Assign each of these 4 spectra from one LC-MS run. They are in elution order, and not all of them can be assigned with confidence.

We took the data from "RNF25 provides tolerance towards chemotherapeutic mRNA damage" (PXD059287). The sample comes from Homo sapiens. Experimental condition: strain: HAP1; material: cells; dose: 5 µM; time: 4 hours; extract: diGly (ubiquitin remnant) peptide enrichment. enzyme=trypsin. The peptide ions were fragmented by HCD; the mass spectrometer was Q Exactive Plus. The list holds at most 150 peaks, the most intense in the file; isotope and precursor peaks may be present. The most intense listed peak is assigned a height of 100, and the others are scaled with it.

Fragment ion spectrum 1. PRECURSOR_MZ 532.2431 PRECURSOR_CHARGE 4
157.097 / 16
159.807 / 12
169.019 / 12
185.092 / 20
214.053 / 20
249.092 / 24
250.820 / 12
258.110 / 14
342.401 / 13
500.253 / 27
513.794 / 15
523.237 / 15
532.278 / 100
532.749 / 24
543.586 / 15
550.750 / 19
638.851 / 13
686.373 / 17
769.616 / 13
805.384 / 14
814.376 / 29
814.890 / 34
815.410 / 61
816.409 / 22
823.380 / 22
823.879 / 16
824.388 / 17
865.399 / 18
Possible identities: unidentified
Observed mass: 2124.943 Da

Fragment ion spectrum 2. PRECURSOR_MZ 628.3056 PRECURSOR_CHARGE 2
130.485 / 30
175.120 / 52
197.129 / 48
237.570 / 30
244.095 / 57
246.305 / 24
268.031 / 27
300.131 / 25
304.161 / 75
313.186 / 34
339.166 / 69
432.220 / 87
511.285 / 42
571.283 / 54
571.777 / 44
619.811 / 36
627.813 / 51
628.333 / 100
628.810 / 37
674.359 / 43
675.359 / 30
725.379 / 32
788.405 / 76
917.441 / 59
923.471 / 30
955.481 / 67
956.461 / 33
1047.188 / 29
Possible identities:
1) [Gln->pyro-Glu]-QLNENK[GG]QER 95%
Formula: C50H82N18O20 | Calculated monoisotopic mass: 1254.5953 Da | Source protein: Splicing factor U2AF 65 kDa subunit (U2AF2, P26368) | Organism: Homo sapiens | Observed mass: 1254.597 Da
Peaks accounted for:
- 432.220: y3
- 788.405: y5
- 304.161: y2
- 339.166: b3
- 917.441: y6
- 244.095: internal-NE
- 175.120: y1
- 197.129: a2
- 674.359: y4
- 675.359: y4 iso1

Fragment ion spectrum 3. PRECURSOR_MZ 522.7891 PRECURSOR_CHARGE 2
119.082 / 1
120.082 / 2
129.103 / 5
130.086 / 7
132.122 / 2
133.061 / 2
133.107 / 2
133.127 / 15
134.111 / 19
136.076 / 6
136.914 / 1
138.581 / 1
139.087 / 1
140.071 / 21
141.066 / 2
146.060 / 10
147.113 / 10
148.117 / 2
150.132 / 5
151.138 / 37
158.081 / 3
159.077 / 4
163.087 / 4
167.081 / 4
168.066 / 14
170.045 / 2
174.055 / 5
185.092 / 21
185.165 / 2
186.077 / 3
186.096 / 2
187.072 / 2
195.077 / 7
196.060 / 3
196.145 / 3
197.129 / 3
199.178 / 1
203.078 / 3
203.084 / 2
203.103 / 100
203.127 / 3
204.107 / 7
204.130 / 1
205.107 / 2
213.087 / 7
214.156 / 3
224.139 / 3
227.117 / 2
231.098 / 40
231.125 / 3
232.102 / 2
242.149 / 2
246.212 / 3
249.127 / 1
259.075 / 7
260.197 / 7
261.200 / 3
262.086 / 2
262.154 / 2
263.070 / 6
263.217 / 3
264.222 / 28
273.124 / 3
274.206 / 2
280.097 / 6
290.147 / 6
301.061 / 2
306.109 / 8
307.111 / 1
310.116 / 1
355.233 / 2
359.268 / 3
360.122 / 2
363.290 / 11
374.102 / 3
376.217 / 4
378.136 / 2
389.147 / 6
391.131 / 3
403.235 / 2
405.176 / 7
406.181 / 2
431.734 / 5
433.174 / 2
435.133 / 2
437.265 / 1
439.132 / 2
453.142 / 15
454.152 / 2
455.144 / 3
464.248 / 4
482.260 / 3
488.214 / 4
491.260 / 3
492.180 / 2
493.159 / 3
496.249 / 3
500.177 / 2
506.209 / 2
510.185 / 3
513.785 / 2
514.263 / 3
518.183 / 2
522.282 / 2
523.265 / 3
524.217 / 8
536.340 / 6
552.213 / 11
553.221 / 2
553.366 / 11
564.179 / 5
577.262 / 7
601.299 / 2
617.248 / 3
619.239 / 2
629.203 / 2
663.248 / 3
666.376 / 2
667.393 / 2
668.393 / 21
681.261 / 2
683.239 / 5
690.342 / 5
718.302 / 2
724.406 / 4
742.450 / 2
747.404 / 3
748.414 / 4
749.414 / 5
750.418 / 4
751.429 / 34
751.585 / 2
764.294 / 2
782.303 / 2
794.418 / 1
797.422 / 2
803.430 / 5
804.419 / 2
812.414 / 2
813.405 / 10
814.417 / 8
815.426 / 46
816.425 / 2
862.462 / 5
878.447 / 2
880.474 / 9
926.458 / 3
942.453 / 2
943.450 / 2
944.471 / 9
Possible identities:
1) QLLLTADDR 55%
2) other 45%
Observed mass: 1043.564 Da
Peaks accounted for:
- 577.262: y5
- 405.176: y3
- 290.147: y2
- 803.430: y7
- 690.342: y6
- 224.139: b2-H2O
- 214.156: a2
- 273.124: y2-NH3
- 513.785: parent-H2O(2+)
- 242.149: b2
- 406.181: y3 iso1
- 355.233: b3

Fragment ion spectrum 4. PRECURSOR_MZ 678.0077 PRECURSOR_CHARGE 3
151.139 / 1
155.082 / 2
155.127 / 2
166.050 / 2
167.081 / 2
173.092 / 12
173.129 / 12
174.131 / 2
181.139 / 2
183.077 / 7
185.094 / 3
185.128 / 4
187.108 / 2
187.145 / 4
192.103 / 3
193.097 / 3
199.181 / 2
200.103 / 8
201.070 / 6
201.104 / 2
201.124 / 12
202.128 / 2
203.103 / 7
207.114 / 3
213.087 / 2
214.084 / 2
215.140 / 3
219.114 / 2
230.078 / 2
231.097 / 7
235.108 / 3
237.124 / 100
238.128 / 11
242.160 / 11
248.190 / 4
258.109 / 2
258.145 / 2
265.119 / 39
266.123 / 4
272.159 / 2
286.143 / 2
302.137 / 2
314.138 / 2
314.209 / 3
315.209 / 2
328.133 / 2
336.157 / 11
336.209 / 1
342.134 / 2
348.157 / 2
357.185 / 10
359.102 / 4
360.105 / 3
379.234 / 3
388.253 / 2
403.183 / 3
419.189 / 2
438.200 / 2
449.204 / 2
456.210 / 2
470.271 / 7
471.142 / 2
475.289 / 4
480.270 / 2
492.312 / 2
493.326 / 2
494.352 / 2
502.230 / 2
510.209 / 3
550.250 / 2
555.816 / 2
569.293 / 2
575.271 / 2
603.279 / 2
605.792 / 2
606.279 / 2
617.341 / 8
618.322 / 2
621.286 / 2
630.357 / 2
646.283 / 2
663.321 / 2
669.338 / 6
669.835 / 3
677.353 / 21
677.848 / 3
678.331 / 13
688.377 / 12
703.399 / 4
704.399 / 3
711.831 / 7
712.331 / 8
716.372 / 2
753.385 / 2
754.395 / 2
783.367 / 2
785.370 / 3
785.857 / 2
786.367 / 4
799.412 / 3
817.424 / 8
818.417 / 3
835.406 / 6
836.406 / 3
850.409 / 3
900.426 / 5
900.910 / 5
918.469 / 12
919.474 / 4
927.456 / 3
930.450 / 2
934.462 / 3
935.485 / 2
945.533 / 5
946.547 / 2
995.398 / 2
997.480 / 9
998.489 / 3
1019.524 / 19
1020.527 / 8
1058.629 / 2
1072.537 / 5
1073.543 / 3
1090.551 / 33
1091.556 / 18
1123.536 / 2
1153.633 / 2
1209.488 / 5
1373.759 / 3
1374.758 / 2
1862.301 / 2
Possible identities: unassigned
Observed mass: 2031.001 Da